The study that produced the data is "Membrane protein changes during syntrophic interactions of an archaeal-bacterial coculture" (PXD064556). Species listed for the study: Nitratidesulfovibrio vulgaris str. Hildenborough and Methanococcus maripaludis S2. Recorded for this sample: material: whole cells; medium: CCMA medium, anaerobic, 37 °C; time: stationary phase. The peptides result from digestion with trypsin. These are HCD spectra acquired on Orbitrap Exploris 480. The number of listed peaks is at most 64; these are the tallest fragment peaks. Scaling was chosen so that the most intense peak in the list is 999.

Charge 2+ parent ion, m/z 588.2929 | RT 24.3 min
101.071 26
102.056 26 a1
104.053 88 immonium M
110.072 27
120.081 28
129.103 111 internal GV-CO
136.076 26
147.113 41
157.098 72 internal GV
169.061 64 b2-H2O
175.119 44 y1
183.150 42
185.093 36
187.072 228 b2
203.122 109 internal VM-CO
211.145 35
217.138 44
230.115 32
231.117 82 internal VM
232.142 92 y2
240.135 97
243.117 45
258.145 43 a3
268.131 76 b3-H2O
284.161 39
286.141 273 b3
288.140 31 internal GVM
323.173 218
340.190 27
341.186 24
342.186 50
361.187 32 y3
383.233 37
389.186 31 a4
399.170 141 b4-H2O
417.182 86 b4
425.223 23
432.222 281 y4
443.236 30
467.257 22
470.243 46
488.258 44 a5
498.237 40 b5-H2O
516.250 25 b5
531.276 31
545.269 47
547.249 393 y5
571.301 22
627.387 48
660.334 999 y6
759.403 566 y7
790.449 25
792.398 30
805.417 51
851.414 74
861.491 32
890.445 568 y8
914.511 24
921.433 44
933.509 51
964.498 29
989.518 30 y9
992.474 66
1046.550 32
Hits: {"EGVMVLDAEGR": "99%"}
Modifications: none; Molecular formula: C48H82N14O18S; Calculated monoisotopic mass: 1174.5652 Da; Explained intensity: 74%; Backbone bonds with an ion: 9 of 10